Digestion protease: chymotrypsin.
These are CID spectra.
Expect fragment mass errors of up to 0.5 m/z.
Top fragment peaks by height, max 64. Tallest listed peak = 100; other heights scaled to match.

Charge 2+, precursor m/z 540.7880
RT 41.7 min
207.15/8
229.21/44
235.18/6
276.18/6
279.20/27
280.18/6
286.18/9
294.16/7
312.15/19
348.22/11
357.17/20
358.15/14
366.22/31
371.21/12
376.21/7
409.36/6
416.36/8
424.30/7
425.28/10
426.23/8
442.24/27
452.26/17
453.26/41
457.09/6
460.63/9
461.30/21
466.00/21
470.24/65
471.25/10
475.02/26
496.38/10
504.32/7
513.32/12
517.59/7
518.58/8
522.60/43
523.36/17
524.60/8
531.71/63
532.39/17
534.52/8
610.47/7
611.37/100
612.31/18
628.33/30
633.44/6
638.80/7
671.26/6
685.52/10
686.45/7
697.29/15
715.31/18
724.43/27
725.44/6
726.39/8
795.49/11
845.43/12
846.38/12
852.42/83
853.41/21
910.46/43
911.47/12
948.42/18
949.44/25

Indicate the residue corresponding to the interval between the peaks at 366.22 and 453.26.
A difference of 87.04 is observed; it matches serine (S), residue mass 87.03.

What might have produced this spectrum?
AVDALASSHPL
Assignment confidence: secure

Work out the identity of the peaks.
229.21 y2 | 286.18 b3 | 348.22 y3-H2O | 357.17 b4 | 366.22 y3 | 442.24 a5 | 452.26 b5-H2O | 453.26 y4 | 470.24 b5 | 471.25 b5 13C | 513.32 a6 | 531.71 prec-H2O^2+ | 610.47 b7-H2O | 611.37 y6 | 612.31 y6 13C | 628.33 b7 | 697.29 b8-H2O | 715.31 b8 | 724.43 y7 | 725.44 y7 13C | 795.49 y8 | 852.42 b9 | 853.41 b9 13C | 910.46 y9 | 911.47 y9 13C | 949.44 b10

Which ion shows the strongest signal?
That peak, m/z 611.37, is y6: the last 6 residues (ASSHPL), charge 1+.

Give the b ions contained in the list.
b3, b4, b5, b7, b8, b9 and b10.

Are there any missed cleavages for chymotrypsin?
The sequence shows 1: after L5.